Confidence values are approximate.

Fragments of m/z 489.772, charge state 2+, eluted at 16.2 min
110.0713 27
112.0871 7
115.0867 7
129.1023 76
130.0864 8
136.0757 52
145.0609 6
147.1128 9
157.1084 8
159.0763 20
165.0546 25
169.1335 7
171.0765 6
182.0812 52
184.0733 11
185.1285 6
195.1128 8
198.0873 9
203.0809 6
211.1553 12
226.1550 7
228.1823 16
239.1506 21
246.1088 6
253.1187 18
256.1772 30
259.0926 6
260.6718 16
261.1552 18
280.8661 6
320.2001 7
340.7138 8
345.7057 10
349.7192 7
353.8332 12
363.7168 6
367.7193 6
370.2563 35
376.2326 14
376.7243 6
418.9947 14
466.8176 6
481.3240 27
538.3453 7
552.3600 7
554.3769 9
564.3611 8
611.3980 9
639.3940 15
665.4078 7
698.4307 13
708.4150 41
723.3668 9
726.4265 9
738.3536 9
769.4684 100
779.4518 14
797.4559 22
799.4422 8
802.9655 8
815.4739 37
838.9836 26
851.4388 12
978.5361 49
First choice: RVPKTGSAY, probability 99%
Chemical formula: C43H71N13O13 | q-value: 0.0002 | Observed mass: 977.529 Da | Order not fixed by the main ion series: R1-V2, P3-K4, T5-G6
Matched peaks: 112.0871 [Imm-R-NH3]; 136.0757 [Imm-Y]; 182.0812 [y(1)]; 228.1823 [a(2)]; 239.1506 [b(2)-NH3]; 246.1088 [internal TGS]; 253.1187 [y(2)]; 256.1772 [b(2)]; 320.2001 [b(6)^2]; 363.7168 [b(7)^2]; 481.3240 [b(4)]; 564.3611 [b(5)-H2O]; 611.3980 [a(6)]; 639.3940 [b(6)]; 698.4307 [a(7)]; 708.4150 [b(7)-H2O]; 723.3668 [y(7)]; 726.4265 [b(7)]; 769.4684 [a(8)]; 779.4518 [b(8)-H2O]; 797.4559 [b(8)]; 978.5361 [precursor]

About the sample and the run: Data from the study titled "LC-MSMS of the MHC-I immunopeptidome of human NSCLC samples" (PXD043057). The sample originates from Homo sapiens. Proteogenomic study of the MHC class I immunopeptidome of primary non-small cell lung cancer tumors, using sample-specific RNA-seq databases to identify MHC I-associated peptides and classify them as mutated or unmutated tumor antigens. All runs are tumor samples from individual patients, some injected twice, with no treatment or control groups. Recorded for this sample: material: lung tumor tissue; clinical group: non-small cell lung carcinoma; extract: MHC class I immunoprecipitation (W6/32), eluted peptides. Enzyme: none (no digestion step). Measurements were performed with orbitrap as the instrument.